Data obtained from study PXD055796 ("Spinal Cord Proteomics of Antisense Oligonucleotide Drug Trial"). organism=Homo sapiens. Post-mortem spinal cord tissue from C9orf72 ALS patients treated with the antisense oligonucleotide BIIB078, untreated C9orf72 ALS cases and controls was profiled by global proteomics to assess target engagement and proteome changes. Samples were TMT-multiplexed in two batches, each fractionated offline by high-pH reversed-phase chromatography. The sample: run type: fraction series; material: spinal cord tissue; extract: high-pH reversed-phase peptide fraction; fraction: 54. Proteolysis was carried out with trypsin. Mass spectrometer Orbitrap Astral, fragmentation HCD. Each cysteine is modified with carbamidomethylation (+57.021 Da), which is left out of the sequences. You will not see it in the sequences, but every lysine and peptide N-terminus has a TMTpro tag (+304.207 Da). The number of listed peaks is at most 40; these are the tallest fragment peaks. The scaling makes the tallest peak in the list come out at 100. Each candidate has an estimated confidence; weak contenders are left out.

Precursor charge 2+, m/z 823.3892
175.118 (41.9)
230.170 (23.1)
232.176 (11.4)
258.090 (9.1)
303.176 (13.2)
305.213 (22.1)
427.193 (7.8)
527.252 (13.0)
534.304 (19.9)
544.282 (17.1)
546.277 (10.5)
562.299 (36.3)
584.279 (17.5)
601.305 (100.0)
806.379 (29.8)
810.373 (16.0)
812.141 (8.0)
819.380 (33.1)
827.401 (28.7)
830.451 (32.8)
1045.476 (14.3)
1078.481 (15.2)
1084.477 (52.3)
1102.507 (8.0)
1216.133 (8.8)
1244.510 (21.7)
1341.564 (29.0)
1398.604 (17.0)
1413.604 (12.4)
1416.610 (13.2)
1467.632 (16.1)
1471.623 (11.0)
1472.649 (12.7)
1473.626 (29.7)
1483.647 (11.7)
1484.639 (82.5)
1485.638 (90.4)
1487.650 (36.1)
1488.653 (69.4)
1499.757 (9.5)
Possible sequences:
- PCPCPEGPGSQR (prob. 0.99)
PTMs: only the fixed ones
Chemical formula: C61[13C]7H109N19[15N]2O22S2
Precursor mass error: -2.1 ppm
Precursor neutral mass: 1644.764 Da
Annotated peaks: y1 175.12, internal-CP 258.09, y2 303.18, whole tag 305.21, y5-NH3 527.25, a2 534.30, y5 544.28, b2 562.30, y6-NH3 584.28, y6 601.31, y8-NH3 810.37, b4 819.38, y8 827.40, b6 1045.48, y10 1084.48, b7 1102.51, y11 1244.51